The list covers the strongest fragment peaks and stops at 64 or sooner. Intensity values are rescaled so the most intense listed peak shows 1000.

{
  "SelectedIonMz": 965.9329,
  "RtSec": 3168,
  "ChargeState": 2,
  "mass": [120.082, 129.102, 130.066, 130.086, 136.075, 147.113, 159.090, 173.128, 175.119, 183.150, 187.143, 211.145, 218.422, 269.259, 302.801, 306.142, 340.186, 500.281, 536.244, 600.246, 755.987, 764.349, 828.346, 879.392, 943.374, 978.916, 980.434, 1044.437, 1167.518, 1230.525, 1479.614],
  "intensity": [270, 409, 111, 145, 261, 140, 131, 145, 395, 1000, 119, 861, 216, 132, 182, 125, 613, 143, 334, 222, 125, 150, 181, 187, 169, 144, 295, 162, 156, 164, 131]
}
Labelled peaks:
175.119 y1
600.246 y4
828.346 y6
943.374 y7
1044.437 y8
1230.525 y9
211.145 b2
536.244 y4-CH4SO
879.392 y7-CH4SO
980.434 y8-CH4SO
183.150 a2
340.186 int(PLE)
136.075 immonium Y
159.090 immonium W
Proposed sequence: IPLETM(ox)WTDIDYM(ox)DR
Match confidence: confident, 98%
Other candidates: n/a
Formula: C84H127N19O29S2; Precursor mass error: +1.2 ppm; Cleavages seen: 7 of 14; Observed mass: 1929.851 Da; Residues the ladder does not order: I1-P2, L3-M6, I10-D11, Y12-D14

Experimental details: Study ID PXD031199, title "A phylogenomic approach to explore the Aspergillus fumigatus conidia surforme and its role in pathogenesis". Conditions of this sample: material: conidial surface peptides (trypsin shaving); medium: potato dextrose agar. Digested with trypsin. The mass spectrometer was Q Exactive HF.